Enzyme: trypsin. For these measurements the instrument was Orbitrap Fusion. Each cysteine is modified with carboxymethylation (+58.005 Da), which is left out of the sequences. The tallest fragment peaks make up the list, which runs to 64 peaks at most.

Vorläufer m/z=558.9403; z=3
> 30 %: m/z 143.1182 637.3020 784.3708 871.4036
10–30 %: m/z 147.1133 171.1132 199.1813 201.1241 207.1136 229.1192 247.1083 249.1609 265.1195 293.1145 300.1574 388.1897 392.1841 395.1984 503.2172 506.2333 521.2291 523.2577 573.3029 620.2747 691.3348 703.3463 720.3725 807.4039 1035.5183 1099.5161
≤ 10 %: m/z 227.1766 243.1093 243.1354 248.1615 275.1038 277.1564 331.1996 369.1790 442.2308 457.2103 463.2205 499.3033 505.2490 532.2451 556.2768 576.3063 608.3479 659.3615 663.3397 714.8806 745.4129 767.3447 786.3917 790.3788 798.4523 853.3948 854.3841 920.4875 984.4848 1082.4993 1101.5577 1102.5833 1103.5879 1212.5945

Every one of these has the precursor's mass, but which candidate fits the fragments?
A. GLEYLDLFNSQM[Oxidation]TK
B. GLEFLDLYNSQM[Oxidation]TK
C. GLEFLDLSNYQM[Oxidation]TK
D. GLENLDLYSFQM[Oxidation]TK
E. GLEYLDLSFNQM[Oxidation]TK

Final answer: E, GLEYLDLSFNQM[Oxidation]TK. The counts of b and y ions that match are 13 for A, 6 for B, 6 for C, 6 for D and 15 for E.

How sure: high
Ions assigned: 147.11 = y1+, 248.16 = y2+, 395.20 = y3+, 523.26 = y4+, 637.30 = y5+, 784.37 = y6+, 871.40 = y7+, 984.48 = y8+, 1099.52 = y9+, 1212.59 = y10+, 171.11 = b2+, 300.16 = b3+, 463.22 = b4+, 576.31 = b5+, 691.33 = b6+, 331.20 = y3-CH4SO+, 505.25 = y4-H2O+, 506.23 = y4-NH3+, 573.30 = y5-CH4SO+, 620.27 = y5-NH3+, 720.37 = y6-CH4SO+, 767.34 = y6-NH3+, 807.40 = y7-CH4SO+, 853.39 = y7-H2O+, 854.38 = y7-NH3+, 920.49 = y8-CH4SO+, 1035.52 = y9-CH4SO+, 143.12 = a2+, 663.34 = a6+, 201.12 = int(LS), 229.12 = int(LD), 243.11 = int(NQ), 243.14 = int(LE), 249.16 = int(YL-CO), 265.12 = int(EY-CO), 275.10 = int(EY-H2O), 277.16 = int(YL), 293.11 = int(EY), 392.18 = int(YLD), 521.23 = int(EYLD)